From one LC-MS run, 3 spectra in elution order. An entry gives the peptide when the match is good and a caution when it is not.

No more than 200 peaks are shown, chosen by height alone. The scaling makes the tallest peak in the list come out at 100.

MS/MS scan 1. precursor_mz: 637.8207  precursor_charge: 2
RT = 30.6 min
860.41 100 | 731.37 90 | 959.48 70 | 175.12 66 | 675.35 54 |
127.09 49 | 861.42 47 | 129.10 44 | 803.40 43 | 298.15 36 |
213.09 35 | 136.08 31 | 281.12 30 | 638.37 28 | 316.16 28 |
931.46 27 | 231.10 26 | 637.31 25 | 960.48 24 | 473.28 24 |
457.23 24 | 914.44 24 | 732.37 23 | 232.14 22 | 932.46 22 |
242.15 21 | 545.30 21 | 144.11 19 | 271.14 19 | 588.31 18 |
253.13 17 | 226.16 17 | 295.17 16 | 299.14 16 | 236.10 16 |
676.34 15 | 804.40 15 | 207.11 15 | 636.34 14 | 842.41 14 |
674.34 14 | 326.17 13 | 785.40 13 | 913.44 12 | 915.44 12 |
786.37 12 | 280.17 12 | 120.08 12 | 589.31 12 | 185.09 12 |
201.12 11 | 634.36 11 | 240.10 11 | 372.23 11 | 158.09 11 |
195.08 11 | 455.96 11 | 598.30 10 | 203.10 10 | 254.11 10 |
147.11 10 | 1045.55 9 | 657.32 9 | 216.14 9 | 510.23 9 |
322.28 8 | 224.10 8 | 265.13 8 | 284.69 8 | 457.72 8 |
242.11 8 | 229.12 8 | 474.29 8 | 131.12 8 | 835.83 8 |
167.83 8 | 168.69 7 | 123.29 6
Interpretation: ETIQQSDLQGR (confidence 0.99)
Error: +0.5 ppm
Protein's organism: Salpingoeca rosetta
Residues whose order the peaks leave open: E1-T2, L8-Q9
Fragment annotation: 158.09 = y1-NH3, 175.12 = y1, 203.10 = a2, 213.09 = b2-H2O, 231.10 = b2, 232.14 = y2, 326.17 = b3-H2O, 457.23 = y8-H2O++, 457.72 = y8-NH3++, 473.28 = y4, 474.29 = y4 iso1, 588.31 = y5, 675.35 = y6, 676.34 = y6 iso1, 785.40 = y7-H2O, 786.37 = y7-NH3, 803.40 = y7, 804.40 = y7 iso1, 913.44 = y8-H2O, 931.46 = y8, 932.46 = y8 iso1

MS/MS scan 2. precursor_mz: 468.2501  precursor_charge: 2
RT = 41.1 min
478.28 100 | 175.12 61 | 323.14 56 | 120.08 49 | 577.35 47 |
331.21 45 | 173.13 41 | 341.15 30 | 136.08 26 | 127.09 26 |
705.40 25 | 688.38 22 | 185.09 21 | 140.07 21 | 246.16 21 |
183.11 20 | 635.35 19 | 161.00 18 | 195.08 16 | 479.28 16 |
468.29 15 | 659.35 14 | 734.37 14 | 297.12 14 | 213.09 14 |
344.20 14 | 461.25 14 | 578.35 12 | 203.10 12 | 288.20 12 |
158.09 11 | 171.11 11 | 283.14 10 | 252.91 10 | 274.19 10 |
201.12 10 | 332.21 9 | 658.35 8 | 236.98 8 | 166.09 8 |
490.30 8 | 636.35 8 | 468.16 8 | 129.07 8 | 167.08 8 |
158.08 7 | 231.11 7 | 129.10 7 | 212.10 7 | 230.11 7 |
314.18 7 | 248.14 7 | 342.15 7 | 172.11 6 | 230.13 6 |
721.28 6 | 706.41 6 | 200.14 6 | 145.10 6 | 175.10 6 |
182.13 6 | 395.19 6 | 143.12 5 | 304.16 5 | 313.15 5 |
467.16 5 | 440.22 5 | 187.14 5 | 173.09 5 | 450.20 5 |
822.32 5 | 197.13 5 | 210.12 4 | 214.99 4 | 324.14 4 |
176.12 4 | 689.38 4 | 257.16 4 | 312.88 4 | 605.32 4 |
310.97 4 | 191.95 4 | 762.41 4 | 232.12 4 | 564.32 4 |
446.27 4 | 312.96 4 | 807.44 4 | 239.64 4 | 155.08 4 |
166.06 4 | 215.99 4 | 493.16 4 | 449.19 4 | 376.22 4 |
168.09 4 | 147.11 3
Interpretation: ETQVFGVR (confidence 0.98)
Error: -1.7 ppm
Protein's organism: Salpingoeca rosetta
Residues whose order the peaks leave open: E1-T2
Fragment annotation: 120.08 = immonium F, 158.09 = y1-NH3, 175.12 = y1, 176.12 = y1 iso1, 203.10 = a2, 212.10 = internal TQ-H2O, 213.09 = b2-H2O, 230.11 = internal TQ, 239.64 = y4++, 257.16 = y2-NH3, 274.19 = y2, 304.16 = internal VFG, 314.18 = y3-NH3, 331.21 = y3, 332.21 = y3 iso1, 341.15 = b3-H2O, 342.15 = b3-H2O iso1, 461.25 = y4-NH3, 478.28 = y4, 479.28 = y4 iso1, 577.35 = y5, 578.35 = y5 iso1, 688.38 = y6-NH3, 689.38 = y6-NH3 iso1, 705.40 = y6, 706.41 = y6 iso1

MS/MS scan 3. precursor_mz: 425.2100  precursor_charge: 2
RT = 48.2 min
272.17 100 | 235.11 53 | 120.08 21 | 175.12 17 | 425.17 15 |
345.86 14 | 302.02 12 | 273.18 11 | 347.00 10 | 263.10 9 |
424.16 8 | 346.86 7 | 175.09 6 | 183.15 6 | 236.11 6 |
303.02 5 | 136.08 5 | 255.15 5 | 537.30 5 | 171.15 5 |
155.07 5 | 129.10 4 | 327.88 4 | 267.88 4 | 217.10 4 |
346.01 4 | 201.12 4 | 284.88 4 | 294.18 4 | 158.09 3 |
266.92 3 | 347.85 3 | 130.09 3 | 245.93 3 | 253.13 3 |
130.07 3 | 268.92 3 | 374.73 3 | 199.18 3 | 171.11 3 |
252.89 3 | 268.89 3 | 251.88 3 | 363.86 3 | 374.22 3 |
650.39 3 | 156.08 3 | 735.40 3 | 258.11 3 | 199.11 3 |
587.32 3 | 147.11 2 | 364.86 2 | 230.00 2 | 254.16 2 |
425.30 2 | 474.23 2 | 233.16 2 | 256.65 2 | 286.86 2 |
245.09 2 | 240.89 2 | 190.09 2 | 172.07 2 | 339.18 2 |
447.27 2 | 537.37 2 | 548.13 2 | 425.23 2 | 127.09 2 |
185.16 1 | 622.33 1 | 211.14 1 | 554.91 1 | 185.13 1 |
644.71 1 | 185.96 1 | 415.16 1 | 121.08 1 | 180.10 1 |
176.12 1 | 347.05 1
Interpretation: DFLSDPR (confidence 0.35)
Fragment annotation: 120.08 = immonium F, 121.08 = immonium F iso1, 158.09 = y1-NH3, 175.12 = y1, 176.12 = y1 iso1, 201.12 = internal LS, 235.11 = a2, 236.11 = a2 iso1, 245.09 = b2-H2O, 254.16 = y2-H2O, 255.15 = y2-NH3, 263.10 = b2, 272.17 = y2, 273.18 = y2 iso1, 474.23 = y4, 587.32 = y5

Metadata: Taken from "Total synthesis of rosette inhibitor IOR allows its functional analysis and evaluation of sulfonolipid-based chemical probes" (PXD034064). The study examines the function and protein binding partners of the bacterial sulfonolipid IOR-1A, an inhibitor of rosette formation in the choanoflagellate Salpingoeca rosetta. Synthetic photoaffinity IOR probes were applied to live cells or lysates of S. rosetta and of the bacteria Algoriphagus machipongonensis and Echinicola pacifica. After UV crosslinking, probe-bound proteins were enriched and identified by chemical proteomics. Digestion protease: trypsin.